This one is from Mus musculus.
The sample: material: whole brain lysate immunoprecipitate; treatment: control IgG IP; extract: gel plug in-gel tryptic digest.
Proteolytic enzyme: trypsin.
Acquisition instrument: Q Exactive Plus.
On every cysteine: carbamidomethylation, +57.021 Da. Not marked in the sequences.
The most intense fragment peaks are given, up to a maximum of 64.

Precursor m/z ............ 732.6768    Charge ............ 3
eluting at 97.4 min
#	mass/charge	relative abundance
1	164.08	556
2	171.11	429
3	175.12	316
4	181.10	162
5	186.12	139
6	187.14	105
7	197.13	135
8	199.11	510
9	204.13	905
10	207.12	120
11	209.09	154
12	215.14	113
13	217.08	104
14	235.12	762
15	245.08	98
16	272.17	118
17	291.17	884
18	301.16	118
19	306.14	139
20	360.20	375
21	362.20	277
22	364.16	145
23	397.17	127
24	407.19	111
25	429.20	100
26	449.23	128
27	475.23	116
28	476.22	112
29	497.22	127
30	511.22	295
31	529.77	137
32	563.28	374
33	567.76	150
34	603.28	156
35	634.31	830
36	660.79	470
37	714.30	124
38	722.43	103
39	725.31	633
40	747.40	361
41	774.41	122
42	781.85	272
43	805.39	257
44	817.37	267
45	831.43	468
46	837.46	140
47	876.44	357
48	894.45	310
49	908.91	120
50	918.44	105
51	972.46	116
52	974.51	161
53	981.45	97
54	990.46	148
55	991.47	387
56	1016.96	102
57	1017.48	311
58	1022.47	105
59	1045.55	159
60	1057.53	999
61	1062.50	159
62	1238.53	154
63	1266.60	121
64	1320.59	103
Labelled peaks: {"b1": 164.08, "y2-H2O": 186.12, "y2": 204.13, "a2": 207.12, "internal DE-CO": 217.08, "b2": 235.12, "internal DE": 245.08, "y3": 291.17, "y4": 362.20, "b3": 364.16, "internal DELA": 429.20, "y5": 449.23, "b8++": 511.22, "y6": 563.28, "b9++": 567.76, "b10++": 603.28, "y7": 634.31, "b11++": 660.79, "b12++": 725.31, "y8": 747.40, "b13++": 781.85, "b14++": 817.37, "y9": 876.44, "b16-H2O++": 908.91, "y18++": 981.45, "y10": 991.47, "y19++": 1016.96, "y11": 1062.50, "b11": 1320.59}
Sequences that fit:
- [Delta:H(2)C(2)]-HAEQERDELADEIANSASGK	70%
Precursor neutral mass: 2195.009 Da